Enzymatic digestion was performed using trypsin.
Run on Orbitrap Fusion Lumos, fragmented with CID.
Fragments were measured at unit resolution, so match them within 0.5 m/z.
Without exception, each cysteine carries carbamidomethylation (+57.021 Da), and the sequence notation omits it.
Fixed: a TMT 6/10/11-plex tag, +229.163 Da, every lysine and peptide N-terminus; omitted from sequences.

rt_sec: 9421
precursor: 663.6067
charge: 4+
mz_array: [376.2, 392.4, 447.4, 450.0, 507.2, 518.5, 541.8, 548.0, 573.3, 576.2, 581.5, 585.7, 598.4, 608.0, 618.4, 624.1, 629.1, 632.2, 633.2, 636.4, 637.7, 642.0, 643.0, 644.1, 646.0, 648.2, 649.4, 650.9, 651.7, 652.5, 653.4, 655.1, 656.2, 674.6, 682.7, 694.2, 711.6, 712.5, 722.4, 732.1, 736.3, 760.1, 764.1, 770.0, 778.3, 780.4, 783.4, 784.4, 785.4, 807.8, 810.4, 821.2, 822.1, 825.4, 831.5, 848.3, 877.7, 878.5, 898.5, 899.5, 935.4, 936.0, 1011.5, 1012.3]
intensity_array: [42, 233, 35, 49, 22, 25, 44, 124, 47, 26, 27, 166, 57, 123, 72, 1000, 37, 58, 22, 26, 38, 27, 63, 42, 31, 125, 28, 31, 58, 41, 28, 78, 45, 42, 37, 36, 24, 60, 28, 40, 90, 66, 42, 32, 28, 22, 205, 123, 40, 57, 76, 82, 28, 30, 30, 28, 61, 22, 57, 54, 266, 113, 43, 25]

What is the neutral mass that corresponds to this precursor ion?
Taking the proton mass 1.00728 off the m/z and then multiplying by 4 gives 2650.398 Da.

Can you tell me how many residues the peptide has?
It has 21 residues.

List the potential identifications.
EGAIHREEIVYNLDPLNNLGR
Assignment confidence: 99%
Close rivals: none close

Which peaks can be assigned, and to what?
392.4 y7^2; 548.0 b12^3; 573.3 y5; 585.7 b13^3; 624.1 b14^3 or b9-H2O^2; 783.4 y7; 784.4 y7 iso1; 821.2 b12^2; 898.5 y8; 935.4 b14^2; 1011.5 y9

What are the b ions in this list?
b12, b13 and b14.

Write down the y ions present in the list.
y5, y7, y8 and y9.